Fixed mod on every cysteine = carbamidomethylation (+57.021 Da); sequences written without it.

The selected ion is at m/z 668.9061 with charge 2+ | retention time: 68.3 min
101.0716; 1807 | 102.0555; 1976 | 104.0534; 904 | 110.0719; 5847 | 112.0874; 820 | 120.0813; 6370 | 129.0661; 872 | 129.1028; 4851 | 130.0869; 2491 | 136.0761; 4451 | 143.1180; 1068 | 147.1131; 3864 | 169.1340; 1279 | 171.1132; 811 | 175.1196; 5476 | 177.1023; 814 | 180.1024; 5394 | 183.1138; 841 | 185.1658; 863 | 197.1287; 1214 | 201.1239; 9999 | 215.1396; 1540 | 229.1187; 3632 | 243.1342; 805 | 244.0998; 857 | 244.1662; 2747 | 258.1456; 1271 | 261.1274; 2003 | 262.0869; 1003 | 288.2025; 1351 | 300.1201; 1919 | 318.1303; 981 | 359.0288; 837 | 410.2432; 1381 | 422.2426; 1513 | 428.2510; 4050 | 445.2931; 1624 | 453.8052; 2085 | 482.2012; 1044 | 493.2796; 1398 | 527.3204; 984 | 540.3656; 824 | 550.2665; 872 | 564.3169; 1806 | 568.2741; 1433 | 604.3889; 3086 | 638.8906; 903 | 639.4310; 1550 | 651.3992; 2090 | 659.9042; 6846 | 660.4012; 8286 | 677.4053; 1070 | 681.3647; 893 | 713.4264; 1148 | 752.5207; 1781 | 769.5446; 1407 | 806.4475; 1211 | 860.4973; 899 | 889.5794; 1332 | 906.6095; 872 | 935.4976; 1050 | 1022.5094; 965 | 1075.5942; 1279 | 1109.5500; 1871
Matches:
  ESTLHLVLRLR [near certain]
Chemical formula: C59H105N19O16 | Theoretical neutral mass: 1335.7987 Da | Precursor error: -0.8 ppm | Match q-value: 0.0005
Fragment matches: 175.1196 (y1) | 288.2025 (y2) | 769.5446 (y6) | 906.6095 (y7) | 453.8052 (y7²⁺) | 604.3889 (y10²⁺) | 318.1303 (b3) | 568.2741 (b5) | 681.3647 (b6) | 540.3656 (y4-NH3) | 639.4310 (y5-NH3) | 752.5207 (y6-NH3) | 889.5794 (y7-NH3) | 445.2931 (y7-NH3²⁺) | 300.1201 (b3-H2O) | 550.2665 (b5-H2O) | 102.0555 (a1) | 659.9042 (prec-H2O²⁺) | 660.4012 (prec-NH3²⁺) | 110.0719 (imm(H)) | 112.0874 (imm(R-NH3))
Likely interfering peptide: DLSSEELAAFQK (2+), giving 147.1131 (y1) | 229.1187 (b2) | 422.2426 (y3) | 493.2796 (y4) | 564.3169 (y5) | 677.4053 (y6) | 806.4475 (y7) | 1109.5500 (y10)

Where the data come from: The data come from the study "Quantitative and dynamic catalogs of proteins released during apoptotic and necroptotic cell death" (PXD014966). The sample was obtained from Homo sapiens. Sample conditions: time: 7 h; method: label-free. The sample was digested using trypsin. Peptides were fragmented with HCD.